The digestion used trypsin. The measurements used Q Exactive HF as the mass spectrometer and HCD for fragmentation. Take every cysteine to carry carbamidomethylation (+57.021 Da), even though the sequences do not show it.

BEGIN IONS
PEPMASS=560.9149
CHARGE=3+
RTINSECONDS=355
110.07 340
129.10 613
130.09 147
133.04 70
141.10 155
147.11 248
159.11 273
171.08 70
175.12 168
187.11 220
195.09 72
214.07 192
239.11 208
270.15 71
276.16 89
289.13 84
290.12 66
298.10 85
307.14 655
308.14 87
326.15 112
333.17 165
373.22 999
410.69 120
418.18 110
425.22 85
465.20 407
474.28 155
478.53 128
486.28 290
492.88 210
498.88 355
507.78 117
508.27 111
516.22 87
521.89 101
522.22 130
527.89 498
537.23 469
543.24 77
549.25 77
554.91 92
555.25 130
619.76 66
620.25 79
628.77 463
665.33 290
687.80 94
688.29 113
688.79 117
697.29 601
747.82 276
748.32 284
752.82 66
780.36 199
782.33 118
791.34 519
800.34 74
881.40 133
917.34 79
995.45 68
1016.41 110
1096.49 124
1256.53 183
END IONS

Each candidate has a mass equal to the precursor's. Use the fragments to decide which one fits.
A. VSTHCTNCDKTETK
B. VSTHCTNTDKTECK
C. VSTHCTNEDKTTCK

B, VSTHCTNTDKTECK.

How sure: 99%
Ion assignments: 147.11 y1, 307.14 y2, 537.23 y4, 665.33 y5, 333.17 y5^2, 780.36 y6, 881.40 y7, 995.45 y8, 1096.49 y9, 1256.53 y10, 628.77 y10^2, 697.29 y11^2, 465.20 y11^3, 747.82 y12^2, 498.88 y12^3, 791.34 y13^2, 527.89 y13^3, 187.11 b2, 425.22 b4, 800.34 b7, 1016.41 b9, 687.80 b12^2, 129.10 y1-H2O, 130.09 y1-NH3, 289.13 y2-H2O, 290.12 y2-NH3, 418.18 y3-H2O, 619.76 y10-H2O^2, 620.25 y10-NH3^2, 688.29 y11-H2O^2, 688.79 y11-NH3^2, 270.15 b3-H2O, 782.33 b7-H2O, 159.11 a2, 554.91 parent-H2O^3, 555.25 parent-NH3^3, 239.11 int TH, 298.10 int HC, 326.15 int STH, 110.07 immonium H, 133.04 immonium C(cam), 748.32 y12^2 isotope